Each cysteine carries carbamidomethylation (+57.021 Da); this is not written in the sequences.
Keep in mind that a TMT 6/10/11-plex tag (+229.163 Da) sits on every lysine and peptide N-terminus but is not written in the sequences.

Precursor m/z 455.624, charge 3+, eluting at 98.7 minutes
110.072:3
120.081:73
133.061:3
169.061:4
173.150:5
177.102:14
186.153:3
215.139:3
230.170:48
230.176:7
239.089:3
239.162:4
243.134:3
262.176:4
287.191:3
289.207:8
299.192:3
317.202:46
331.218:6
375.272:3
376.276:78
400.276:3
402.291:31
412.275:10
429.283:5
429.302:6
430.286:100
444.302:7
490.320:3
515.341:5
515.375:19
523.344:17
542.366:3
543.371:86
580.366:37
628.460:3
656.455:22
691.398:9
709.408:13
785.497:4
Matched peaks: {"Imm-F": 120.081, "internal LE-CO": 215.139, "tag ion": 230.170, "internal LE": 243.134, "y(2) 2+": 262.176, "a(1)": 289.207, "b(1)": 317.202, "y(1)": 376.276, "a(2)": 402.291, "b(2)-H2O": 412.275, "b(2)": 430.286, "a(3)": 515.375, "y(2)": 523.344, "b(3)": 543.371, "y(3)": 580.366, "a(4)": 628.460, "b(4)": 656.455, "y(4)-H2O": 691.398, "y(4)": 709.408, "b(5)": 785.497}
Top hit: SIILEGFK
Assignment confidence: almost certain
Modifications: only the fixed ones | Molecular formula: C59[13C]8H111N11[15N]2O16 | Calculated mass: 1363.8481 Da | Explained intensity: 87% | Bonds covered: 7 of 7 | Protein match: Structural maintenance of chromosomes protein 2 (SMC2, O95347) | Protein's organism: Homo sapiens | Measured neutral mass: 1363.850 Da | Stretches of unproven order: none

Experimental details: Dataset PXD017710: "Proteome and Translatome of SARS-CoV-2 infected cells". The sample originates from Homo sapiens. Sample details: run type: fraction series; material: cells; fraction: 7. The proteins had been digested by trypsin. The measurements used Q Exactive HF as the mass spectrometer and HCD for fragmentation.